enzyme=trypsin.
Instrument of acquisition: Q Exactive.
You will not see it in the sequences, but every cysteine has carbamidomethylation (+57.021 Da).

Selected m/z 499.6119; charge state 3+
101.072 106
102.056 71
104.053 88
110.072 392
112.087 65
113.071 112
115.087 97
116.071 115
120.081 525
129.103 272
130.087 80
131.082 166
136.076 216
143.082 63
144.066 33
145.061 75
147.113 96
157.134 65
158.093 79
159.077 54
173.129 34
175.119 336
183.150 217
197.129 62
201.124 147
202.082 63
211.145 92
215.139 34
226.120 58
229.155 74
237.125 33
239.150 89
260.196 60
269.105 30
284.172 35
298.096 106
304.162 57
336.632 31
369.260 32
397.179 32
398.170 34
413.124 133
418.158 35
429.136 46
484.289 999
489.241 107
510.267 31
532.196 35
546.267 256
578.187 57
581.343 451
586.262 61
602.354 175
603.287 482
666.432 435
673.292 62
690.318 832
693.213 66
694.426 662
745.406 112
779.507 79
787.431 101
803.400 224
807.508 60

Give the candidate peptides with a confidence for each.
  VRLDPIISGGGQER [99%]

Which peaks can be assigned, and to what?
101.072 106 immonium Q
102.056 71 immonium E
104.053 88 ?
110.072 392 ?
112.087 65 immonium R-17
113.071 112 ?
115.087 97 ?
116.071 115 ?
120.081 525 b_2-17(2+)
129.103 272 ?
130.087 80 ?
131.082 166 ?
136.076 216 ?
143.082 63 ?
144.066 33 ?
145.061 75 internal-SG
147.113 96 ?
157.134 65 ?
158.093 79 y_1-17
159.077 54 ?
173.129 34 internal-IS-28
175.119 336 y_1
183.150 217 internal-PI-28
197.129 62 ?
201.124 147 internal-IS
202.082 63 internal-SGG
211.145 92 internal-PI
215.139 34 ?
226.120 58 ?
229.155 74 ?
237.125 33 ?
239.150 89 b_2-17
260.196 60 ?
269.105 30 ?
284.172 35 ?
298.096 106 ?
304.162 57 y_2
336.632 31 ?
369.260 32 b_3
397.179 32 ?
398.170 34 ?
413.124 133 ?
418.158 35 ?
429.136 46 ?
484.289 999 b_4
489.241 107 y_4
510.267 31 ?
532.196 35 ?
546.267 256 y_5
578.187 57 ?
581.343 451 b_5
586.262 61 y_6-17
602.354 175 ?
603.287 482 y_6
666.432 435 a_6
673.292 62 y_7-17
690.318 832 y_7
693.213 66 ?
694.426 662 b_6
745.406 112 ?
779.507 79 ?
787.431 101 ?
803.400 224 y_8
807.508 60 b_7

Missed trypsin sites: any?
1 missed, following R2.

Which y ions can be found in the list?
y1, y2, y4, y5, y6, y7 and y8.

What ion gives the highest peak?
That's b_4 at m/z 484.289, in other words the first 4 residues (VRLD), charge 1+.